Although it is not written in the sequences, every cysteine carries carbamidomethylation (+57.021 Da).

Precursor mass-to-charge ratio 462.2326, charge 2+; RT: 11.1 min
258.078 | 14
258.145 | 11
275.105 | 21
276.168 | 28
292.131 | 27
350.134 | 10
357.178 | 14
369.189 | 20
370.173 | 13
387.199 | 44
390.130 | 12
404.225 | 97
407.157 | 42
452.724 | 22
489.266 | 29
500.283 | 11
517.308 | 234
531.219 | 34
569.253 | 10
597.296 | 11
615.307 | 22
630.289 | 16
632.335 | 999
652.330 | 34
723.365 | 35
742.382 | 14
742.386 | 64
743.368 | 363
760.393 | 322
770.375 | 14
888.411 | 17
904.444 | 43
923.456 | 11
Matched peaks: 632.335 is y5, 743.368 is y6-NH3, 760.393 is y6, 517.308 is y4, 404.225 is y3, 387.199 is y3-NH3, 407.157 is b3, 276.168 is y2, 292.131 is b2, 615.307 is y5-NH3, 275.105 is b2-NH3, 630.289 is b5-H2O, 742.382 is y6-H2O, 357.178 is internal-QDI, 390.130 is b3-NH3, 500.283 is y4-NH3, 923.456 is p
Proposed sequence: YQDIQTR
Certainty: 0.99
PTMs: none; Formula: C39H62N12O14; Monoisotopic mass: 922.4508 Da; Precursor error: -0.2 ppm; Intensity explained: 86%; Cleavages seen: 5 of 6; Protein: TonB-dependent receptor (CCNA_03023, A0A0H3CAJ6); Protein's organism: Caulobacter vibrioides

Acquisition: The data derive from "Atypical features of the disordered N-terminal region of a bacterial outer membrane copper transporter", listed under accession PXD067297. Species of origin: Caulobacter vibrioides NA1000. Conditions of this sample: strain: NA1000; medium: PYE. Enzymatic digestion was performed using trypsin. These spectra were measured on timsTOF Pro.